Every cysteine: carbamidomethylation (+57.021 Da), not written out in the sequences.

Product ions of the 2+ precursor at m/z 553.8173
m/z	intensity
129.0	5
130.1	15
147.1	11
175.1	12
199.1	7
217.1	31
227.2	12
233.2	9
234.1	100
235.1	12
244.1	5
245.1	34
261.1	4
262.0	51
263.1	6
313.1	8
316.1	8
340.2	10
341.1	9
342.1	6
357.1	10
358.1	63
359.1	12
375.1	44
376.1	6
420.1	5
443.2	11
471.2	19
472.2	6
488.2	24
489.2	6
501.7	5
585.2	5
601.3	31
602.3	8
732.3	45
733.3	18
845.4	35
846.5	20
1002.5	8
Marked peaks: a2 = 234.1; b3-NH3 or y3-NH3 = 358.1; y2 or b2 = 262.0; y6 = 732.3; y3 or b3 = 375.1; y7 = 845.4; y5 = 601.3; y4 or b4-H2O = 488.2; y7 isotope = 846.5; y4-NH3 = 471.2; y6 isotope = 733.3; y1 = 147.1; b3-H2O or y3-H2O = 357.1; y5 isotope = 602.3; y4-NH3 isotope = 472.2; y1-H2O = 129.0
Call: NFLMLLIDK
Chance of being right: 0.99
Modified residues: none | Molecular formula: C52H87N11O13S | Theoretical neutral mass: 1105.6206 Da | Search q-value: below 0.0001 | Protein's organism: Trichodesmium erythraeum | Order not fixed by the main ion series: N1-F2, L5-D8

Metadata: The analysed material came from Trichodesmium erythraeum IMS101. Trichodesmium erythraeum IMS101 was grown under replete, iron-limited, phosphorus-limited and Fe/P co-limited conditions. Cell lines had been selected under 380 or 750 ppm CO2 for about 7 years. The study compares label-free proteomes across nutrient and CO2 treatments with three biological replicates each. Recorded for this sample: strain: IMS101. Enzyme: trypsin. Acquired on Orbitrap Fusion. Fragment m/z values are accurate only to about 0.5.